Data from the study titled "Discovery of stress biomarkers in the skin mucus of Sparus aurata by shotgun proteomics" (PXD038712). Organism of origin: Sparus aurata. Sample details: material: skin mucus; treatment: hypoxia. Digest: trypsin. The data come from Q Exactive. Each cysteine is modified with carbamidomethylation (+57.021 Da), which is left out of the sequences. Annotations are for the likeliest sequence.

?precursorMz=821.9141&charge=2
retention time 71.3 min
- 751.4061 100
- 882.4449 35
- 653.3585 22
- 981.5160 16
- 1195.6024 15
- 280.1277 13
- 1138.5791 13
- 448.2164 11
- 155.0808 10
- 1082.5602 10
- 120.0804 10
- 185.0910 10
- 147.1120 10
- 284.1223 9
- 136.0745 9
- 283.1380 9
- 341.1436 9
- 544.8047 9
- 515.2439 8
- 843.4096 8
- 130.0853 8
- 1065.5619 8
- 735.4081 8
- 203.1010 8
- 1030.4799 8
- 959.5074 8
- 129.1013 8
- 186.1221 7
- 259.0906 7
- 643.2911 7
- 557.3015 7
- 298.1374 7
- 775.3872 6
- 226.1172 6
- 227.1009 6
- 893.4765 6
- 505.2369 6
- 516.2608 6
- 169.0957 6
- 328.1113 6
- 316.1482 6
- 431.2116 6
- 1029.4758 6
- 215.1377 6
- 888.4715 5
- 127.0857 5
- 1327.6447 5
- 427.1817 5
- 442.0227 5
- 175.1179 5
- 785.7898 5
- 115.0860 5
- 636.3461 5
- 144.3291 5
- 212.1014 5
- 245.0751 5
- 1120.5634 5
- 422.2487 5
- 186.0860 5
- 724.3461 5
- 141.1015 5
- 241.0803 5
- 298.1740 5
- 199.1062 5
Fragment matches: y_2 280.1277, y_4 448.2164, y_5 505.2369, b_2 186.1221, b_4 422.2487, b_6 636.3461, b_7 735.4081, b_9 893.4765, b_12 1138.5791, b_13 1195.6024, b_2-17 169.0957, b_12-18 1120.5634, imm F 120.0804
Call: KGHVDVVSASSAGPANF [98%]
Precursor mass error: +1.6 ppm | Cleavages seen: 8 of 16 | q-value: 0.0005 | Source protein: Calpastatin (cast, A0A671UB59) | Position in protein: 321-337 | Taxon: Sparus aurata | Measured neutral mass: 1641.814 Da | Cleavage: one end was not made by the enzyme | Stretches of unproven order: K1-G2, H3-V4, D5-V6, S8-A9, S10-A12, P14-A15, N16-F17